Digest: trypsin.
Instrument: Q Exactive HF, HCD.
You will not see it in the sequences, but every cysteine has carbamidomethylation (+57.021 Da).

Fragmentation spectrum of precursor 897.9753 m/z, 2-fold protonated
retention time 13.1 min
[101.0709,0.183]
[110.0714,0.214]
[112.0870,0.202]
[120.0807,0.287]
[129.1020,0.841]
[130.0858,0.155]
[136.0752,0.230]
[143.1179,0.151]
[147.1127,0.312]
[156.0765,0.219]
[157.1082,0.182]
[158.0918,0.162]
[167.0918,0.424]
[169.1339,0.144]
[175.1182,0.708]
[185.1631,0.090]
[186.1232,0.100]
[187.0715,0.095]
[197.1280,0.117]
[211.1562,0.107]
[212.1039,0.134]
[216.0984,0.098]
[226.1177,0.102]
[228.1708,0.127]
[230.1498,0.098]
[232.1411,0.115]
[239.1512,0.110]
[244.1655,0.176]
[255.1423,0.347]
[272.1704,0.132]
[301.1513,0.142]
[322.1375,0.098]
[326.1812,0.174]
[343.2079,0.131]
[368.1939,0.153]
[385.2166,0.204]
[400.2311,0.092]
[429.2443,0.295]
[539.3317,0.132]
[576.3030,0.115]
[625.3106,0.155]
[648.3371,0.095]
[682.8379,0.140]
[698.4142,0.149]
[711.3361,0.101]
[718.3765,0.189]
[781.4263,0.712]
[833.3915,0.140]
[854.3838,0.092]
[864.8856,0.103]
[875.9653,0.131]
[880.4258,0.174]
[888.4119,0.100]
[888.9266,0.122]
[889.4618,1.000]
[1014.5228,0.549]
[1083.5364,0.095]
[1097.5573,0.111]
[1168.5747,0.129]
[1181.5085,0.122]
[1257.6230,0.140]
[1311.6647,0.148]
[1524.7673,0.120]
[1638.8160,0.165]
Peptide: RVEVTISNDNQPVAPR
Confidence: 99%
Modifications: none | Calculated mass: 1793.9384 Da | Precursor error: -1.3 ppm | Share of listed intensity explained: 46% | Bond coverage: 9 of 15 | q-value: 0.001 | Neutral mass: 1793.936 Da
What each peak is: [(101.0709, "immonium Q"), (112.0870, "immonium R-NH3"), (157.1082, "y1-H2O"), (158.0918, "y1-NH3"), (169.1339, "internal PV-CO"), (175.1182, "y1"), (197.1280, "internal PV"), (226.1177, "internal QP"), (239.1512, "b2-NH3"), (255.1423, "y2-NH3"), (272.1704, "y2"), (326.1812, "y3-NH3"), (343.2079, "y3"), (368.1939, "b3-NH3"), (385.2166, "b3"), (539.3317, "y5"), (698.4142, "b6"), (781.4263, "y7"), (889.4618, "precursor-NH3(2+)"), (1014.5228, "b9"), (1311.6647, "y12"), (1638.8160, "y15")]